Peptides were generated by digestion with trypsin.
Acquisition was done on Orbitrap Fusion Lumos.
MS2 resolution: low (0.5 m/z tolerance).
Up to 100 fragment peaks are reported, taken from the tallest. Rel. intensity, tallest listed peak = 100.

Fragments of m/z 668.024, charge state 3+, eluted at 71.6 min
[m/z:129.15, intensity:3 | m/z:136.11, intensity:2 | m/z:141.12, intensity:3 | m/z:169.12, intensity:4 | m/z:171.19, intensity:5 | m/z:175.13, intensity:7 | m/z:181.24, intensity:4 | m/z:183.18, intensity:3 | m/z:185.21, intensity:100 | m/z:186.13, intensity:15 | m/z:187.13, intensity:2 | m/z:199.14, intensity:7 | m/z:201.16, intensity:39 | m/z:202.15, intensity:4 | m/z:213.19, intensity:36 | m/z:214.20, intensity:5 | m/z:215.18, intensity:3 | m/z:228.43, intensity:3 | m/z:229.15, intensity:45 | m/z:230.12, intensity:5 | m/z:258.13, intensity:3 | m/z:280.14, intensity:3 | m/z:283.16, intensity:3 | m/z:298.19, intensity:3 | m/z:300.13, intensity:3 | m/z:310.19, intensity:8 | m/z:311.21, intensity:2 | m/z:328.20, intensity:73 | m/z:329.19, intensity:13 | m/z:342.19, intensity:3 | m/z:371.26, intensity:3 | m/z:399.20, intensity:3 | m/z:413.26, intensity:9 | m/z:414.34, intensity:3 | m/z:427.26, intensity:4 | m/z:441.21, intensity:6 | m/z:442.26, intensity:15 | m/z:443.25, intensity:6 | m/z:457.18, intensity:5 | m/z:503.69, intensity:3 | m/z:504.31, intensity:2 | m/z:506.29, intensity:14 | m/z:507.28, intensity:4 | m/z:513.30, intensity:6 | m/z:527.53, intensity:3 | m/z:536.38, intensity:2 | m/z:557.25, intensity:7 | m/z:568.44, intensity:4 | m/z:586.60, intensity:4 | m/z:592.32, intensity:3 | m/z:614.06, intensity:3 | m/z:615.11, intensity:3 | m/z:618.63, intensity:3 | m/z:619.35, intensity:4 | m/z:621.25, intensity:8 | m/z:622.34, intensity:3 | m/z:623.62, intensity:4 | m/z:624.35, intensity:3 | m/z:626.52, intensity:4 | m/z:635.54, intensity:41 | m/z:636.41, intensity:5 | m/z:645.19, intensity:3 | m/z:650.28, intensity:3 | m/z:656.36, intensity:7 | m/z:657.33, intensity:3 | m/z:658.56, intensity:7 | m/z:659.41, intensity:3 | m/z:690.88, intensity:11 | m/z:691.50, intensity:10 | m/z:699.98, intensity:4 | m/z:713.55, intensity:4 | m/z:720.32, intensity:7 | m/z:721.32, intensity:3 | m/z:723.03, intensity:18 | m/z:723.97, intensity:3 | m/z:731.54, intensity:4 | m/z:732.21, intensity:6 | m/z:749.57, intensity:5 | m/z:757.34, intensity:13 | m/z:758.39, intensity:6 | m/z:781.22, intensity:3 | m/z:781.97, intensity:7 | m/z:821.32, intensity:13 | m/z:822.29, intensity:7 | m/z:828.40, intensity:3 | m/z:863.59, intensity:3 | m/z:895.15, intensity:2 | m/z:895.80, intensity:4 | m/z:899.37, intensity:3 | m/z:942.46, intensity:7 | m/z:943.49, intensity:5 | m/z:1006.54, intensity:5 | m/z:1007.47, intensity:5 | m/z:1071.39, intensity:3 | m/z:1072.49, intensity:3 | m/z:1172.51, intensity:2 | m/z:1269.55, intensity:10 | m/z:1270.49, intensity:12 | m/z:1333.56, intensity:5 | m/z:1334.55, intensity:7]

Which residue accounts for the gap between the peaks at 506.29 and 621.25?
The observed gap, 114.96, agrees with the residue mass of aspartate (D), 115.03.

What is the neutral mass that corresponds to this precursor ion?
The m/z less the proton mass (1.00728), all multiplied by 3, is 2001.050 Da.

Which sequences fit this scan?
  LVDIVEPTEK(cam)TVDALM(ox)R (90%)

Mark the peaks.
{"y1": 175.13, "a2": 185.21, "b2": 213.19, "a3": 300.13, "b3-H2O": 310.19, "b3": 328.20, "a4 or y10+++": 413.26, "b4": 441.21, "y4": 506.29, "y4 isotope": 507.28, "y9++": 568.44, "y5": 621.25, "y5 isotope": 622.34, "b12++": 691.50, "y6": 720.32, "y6 isotope": 721.32, "y12-H2O++": 723.03, "y7": 821.32, "y7 isotope": 822.29, "y8": 1006.54, "y11": 1333.56}

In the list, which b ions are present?
b2, b3, b4 and b12.